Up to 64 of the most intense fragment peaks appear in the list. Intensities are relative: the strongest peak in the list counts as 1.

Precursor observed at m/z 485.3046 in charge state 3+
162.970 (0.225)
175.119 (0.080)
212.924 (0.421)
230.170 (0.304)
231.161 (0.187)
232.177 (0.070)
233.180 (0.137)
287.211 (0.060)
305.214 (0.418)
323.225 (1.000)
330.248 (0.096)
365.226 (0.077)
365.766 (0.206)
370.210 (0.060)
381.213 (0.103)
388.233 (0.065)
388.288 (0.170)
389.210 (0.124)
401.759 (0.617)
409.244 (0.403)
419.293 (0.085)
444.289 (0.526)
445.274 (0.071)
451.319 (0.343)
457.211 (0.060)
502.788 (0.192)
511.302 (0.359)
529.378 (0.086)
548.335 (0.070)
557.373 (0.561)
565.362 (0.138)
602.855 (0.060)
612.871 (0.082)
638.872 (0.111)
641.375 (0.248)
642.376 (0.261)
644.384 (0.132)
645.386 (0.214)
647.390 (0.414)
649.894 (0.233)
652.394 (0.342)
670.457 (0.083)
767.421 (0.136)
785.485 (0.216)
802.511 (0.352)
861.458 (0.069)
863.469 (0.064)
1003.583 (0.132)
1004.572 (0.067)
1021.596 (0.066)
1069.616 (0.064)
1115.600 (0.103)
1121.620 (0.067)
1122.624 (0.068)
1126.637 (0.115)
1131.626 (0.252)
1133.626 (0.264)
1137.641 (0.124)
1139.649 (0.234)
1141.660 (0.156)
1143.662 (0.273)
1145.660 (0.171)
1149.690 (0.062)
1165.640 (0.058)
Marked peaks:
231.16 b1^2+
305.21 intact tag
401.76 b4^2+
445.27 b5^2+
451.32 y1
548.34 y2-NH3
557.37 b2-NH3
565.36 y2
652.39 y3
670.46 b3-NH3
767.42 y4
785.49 b4-NH3
802.51 b4
1003.58 b6
Possible peptides: {"(+304.21)-RILDSNK(+304.21)": "99%"}
Molecular formula: C51[13C]14H114N14[15N]4O18
Error: +0.7 ppm
Share of listed intensity explained: 29%
Cleavages seen: 5 of 6
Source protein: Transportin-1 (Tnpo1, Q8BFY9)
Organism: Mus musculus
Neutral mass: 1452.892 Da

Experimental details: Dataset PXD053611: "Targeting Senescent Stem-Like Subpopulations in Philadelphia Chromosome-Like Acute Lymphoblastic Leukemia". The origin of the sample is Mus musculus. Cells were lysed, digested, desalted and labelled with TMT16, then pooled. The pool was separated by high-pH HPLC into 40 fractions concatenated to 20. Phosphopeptides were enriched with TiO2 and analysed on a Q Exactive HF. The sample: run type: fraction series; material: leukemia cells from xenograft; health: CRLF2-rearranged Ph-like B-cell acute lymphoblastic leukemia; treatment: ruxolitinib in vivo; extract: TiO2 phosphopeptide enrichment; mixed channels: ruxolitinib 0, 3, 7, 28, 56 days in two xenograft models; fraction: 2. Protease used: trypsin. Mass spectrometer: Q Exactive HF. Fragmentation method: HCD.